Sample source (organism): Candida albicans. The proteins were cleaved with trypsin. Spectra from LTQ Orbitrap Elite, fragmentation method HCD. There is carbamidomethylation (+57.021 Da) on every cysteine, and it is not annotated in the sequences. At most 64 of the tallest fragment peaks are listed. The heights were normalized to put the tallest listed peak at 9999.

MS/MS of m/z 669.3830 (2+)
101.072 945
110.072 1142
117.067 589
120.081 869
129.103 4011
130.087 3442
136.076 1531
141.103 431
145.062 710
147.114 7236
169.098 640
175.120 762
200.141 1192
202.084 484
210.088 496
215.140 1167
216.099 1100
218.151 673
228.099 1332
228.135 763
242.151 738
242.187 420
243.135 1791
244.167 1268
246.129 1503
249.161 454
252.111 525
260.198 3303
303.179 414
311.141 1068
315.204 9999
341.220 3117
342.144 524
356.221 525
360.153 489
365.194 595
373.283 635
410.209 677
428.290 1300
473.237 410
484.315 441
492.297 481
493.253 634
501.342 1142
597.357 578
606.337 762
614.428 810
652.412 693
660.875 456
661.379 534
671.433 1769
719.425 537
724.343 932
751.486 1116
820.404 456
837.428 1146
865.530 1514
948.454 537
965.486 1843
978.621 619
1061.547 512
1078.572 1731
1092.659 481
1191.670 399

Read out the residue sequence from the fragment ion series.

Precursor record: m/z 669.3830 | charge 2+ | neutral mass 1336.751 Da.

With water plus a proton (19.018) as the starting point, the y ladder from the C-terminus reads:
y1 147.114: +128.096 = K
y2 260.198: +113.084 = L/I
y3 373.283: +113.085 = L/I
y4 501.342: +128.059 = Q
y5 614.428: +113.086 = L/I
y6 751.486: +137.058 = H
y7 865.530: +114.044 = N
y8 978.621: +113.091 = L/I
y9 1092.659: +114.038 = N
Last y ion to MH+: 245.10 = a gap, perhaps M + N

b series | from N-terminus | start H+ (1.007):
b2 145.062: +144.055 = a gap, perhaps G + S
b4 360.153: +215.091 = a gap, perhaps N + T, or Q + S
b5 473.237: +113.084 = L/I
b7 724.343: +251.106 = a gap, perhaps H + N
b8 837.428: +113.085 = L/I
b9 965.486: +128.058 = Q
b10 1078.572: +113.086 = L/I
From the last b ion up to MH+ less water: 241.18 = a gap, perhaps K + L/I

Joining the ladders at b 145.062 and y 1092.659: 101.05 = T

The steps fix <gap 144.055>TNLNHLQLLK, where a mass stands for residues that they leave open. Mass does not tell L from I, so L stands for either.

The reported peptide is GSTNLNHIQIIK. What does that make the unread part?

Gap 144.055 -> GS (144.053)
Whole peptide: calculated 1336.746 Da, measured 1336.751.

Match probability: 0.99
Interpreted peaks:
147.114: y1+
129.103: y1-H2O+
130.087: y1-NH3+
260.198: y2+
965.486: b9+
1078.572: b10+
865.530: y7+
228.099: b3-H2O+
200.141: internal NL-CO
837.428: b8+
110.072: H immonium
501.342: y4+
751.486: y6+
216.099: internal TN
101.072: Q immonium
724.343: b7+
614.428: y5+
228.135: internal NL
242.151: internal IQ
145.062: b2+
410.209: b8-H2O++
373.283: y3+
493.253: internal NHIQ
978.621: y8+
365.194: internal LNH
117.067: a2+
597.357: y10++
948.454: b9-NH3+
661.379: precursor-NH3++ iso1
252.111: internal NH
342.144: b4-H2O+
1061.547: b10-NH3+
360.153: b4+
1092.659: y9+
492.297: internal HIQI
820.404: b8-NH3+
660.875: precursor-NH3++
484.315: y4-NH3+
242.187: y2-H2O+
473.237: b5+